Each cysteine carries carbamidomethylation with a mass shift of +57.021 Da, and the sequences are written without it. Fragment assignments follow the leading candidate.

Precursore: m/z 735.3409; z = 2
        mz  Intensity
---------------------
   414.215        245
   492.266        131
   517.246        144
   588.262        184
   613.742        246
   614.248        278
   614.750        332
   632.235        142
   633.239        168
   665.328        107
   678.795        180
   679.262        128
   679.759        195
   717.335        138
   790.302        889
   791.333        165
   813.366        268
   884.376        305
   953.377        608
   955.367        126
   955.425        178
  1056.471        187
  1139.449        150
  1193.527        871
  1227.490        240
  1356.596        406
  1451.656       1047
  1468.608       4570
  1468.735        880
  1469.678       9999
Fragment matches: 884.38 y(7); 955.43 y(8) +A; 1056.47 y(9) +T; 1193.53 y(10) +H; 1356.60 y(11) +Y; 678.80 y(11)++; 414.22 b(3) +IYH; 1139.45 b(9); 588.26 y(10)-H2O++; 1469.68 p
Peptide matches:
- IYHTAYDDCIAK, probability 90%
Mods: only the fixed ones; Molecular formula: C65H96N16O21S; Error: +1.1 ppm; Matched intensity: 54%

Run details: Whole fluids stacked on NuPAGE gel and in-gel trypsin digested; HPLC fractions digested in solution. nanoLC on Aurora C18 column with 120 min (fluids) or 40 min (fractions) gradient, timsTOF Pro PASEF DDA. Recorded for this sample: organism: Oncorhynchus mykiss. The sample was digested using trypsin. Measured on timsTOF Pro.